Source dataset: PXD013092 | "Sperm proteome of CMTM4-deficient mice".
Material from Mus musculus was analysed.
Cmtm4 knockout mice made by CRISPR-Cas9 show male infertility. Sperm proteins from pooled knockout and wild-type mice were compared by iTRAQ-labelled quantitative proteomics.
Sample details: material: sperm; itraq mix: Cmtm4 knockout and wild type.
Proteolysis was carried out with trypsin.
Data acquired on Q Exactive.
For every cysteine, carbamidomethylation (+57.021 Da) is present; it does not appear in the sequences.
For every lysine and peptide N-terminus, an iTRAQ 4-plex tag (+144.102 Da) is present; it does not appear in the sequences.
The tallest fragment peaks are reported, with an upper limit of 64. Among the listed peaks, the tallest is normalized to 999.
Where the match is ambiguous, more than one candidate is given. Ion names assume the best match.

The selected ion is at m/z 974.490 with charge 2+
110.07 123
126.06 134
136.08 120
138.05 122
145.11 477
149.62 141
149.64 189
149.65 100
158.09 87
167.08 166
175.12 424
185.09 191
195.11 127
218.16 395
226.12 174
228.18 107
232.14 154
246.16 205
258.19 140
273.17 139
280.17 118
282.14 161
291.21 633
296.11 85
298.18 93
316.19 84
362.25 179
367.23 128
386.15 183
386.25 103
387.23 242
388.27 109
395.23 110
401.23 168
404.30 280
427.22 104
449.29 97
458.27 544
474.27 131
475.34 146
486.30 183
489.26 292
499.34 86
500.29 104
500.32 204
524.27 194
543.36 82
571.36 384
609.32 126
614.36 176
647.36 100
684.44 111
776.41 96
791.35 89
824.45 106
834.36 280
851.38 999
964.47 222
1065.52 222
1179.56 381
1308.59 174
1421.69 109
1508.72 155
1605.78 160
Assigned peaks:
851.38	y6
145.11	intact tag
175.12	y1
218.16	a1
1179.56	y9
834.36	y6-17
1065.52	y8
964.47	y7
246.16	b1
524.27	int PPSLE
386.15	int PQC
1308.59	y10
282.14	int PPS
1605.78	y13
1508.72	y12
136.08	imm. Y
280.17	int PSL-18
395.23	int PPSL
1421.69	y11
427.22	int PSLE
298.18	int PSL
158.09	y1-17
Best hit: TPPSLENTLPQCYQR
P(correct): 0.99
Chemical formula: C81[13C]3H134N23[15N]O27S
Calculated mass: 1946.9642 Da
Explained intensity: 43%
Backbone bonds with an ion: 10 of 14
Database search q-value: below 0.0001
Species: Mus musculus
Order not shown by the fragments: P10-Q14